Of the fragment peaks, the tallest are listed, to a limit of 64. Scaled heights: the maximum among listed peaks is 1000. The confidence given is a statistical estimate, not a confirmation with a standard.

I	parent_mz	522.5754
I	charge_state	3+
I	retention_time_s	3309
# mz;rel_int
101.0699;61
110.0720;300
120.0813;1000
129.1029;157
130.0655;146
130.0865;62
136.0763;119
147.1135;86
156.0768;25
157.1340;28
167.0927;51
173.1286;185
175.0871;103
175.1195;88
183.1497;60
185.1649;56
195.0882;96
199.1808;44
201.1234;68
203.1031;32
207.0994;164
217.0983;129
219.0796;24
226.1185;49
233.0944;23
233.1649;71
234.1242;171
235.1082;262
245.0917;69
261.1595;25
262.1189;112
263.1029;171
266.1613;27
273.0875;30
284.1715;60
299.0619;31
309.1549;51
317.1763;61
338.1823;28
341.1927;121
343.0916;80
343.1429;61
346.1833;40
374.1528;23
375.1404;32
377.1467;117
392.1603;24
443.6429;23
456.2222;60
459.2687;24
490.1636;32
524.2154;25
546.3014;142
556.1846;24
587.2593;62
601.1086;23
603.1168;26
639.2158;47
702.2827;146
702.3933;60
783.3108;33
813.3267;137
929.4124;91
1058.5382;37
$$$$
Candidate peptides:
1. NFDFIVQDMDGHK	confident, 99%
Mods: none
Elemental formula: C69H100N18O22S
Calculated monoisotopic mass: 1564.6980 Da
Mass error: +4.0 ppm
Matched intensity: 61%
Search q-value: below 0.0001
Protein: CBS domain-containing protein (HMPREF9195_01449, A0AA87TET2)
Precursor neutral mass: 1564.704 Da
Order taken from the database: N1-F2, V6-Q7
Fragment annotation:
| m/z | ion |
|---|---|
| 147.11 | y(1) +K |
| 284.17 | y(2) +H |
| 341.19 | y(3) +G |
| 456.22 | y(4) +D |
| 587.26 | y(5) +M |
| 702.28 | y(6) +D |
| 929.41 | y(8) +VQ |
| 262.12 | b(2) +NF |
| 377.15 | b(3) +D |
| 524.22 | b(4) +F |
| 129.10 | y(1)-H2O |
| 130.09 | y(1)-NH3 |
| 266.16 | y(2)-H2O |
| 813.33 | y(7)-NH3 |
| 245.09 | b(2)-NH3 |
| 234.12 | a(2) |
| 167.09 | GH-CO internal |
| 195.09 | GH internal |
| 233.16 | FI-CO internal |
| 235.11 | FD-CO internal |
| 261.16 | FI internal |
| 263.10 | FD internal |
| 490.16 | QDMD internal |
| 101.07 | Imm-Q |
| 110.07 | Imm-H |
| 120.08 | Imm-F |

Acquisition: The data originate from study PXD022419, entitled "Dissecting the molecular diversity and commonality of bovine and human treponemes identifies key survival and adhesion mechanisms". The sample: material: cell pellet. Protease for the digest: trypsin. Mass spectrometer: Q Exactive.